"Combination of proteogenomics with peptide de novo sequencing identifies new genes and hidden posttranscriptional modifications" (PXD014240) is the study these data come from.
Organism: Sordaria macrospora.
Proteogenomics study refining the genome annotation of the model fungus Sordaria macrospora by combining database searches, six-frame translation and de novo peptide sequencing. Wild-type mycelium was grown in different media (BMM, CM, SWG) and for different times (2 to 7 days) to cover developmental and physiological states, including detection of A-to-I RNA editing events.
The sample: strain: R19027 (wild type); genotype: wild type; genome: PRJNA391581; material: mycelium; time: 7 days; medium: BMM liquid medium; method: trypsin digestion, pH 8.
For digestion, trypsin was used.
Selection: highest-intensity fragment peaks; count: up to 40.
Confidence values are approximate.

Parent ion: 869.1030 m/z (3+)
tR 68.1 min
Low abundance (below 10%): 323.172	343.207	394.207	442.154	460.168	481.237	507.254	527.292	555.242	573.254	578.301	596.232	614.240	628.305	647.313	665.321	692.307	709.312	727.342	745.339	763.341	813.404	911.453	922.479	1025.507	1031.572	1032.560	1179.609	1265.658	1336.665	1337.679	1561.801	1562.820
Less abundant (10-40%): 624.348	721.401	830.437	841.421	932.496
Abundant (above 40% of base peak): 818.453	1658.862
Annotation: int(PPGA) 323.172 | y3 343.207 | int(PPGAA) 394.207 | b5-H2O 460.168 | int(PPGAAS) 481.237 | int(PSPPGA) 507.254 | y5 527.292 | b6-H2O 573.254 | y6 624.348 | b7 692.307 | y7 721.401 | b8-H2O 745.339 | b8 763.341 | y8 818.453 | y9 932.496 | y10 1031.572 | y12 1265.658 | y16 1561.801 | y17 1658.862
Possible peptides:
#1 DSTSSITAPSPPGAASFVNPPPPSPAR: 0.90
Modified residues: none; Intensity explained: 73%; Cleavages seen: 12 of 26; From protein: CAC2 (cac2, A0A8S9A1E3); Species: Sordaria macrospora; Precursor neutral mass: 2604.287 Da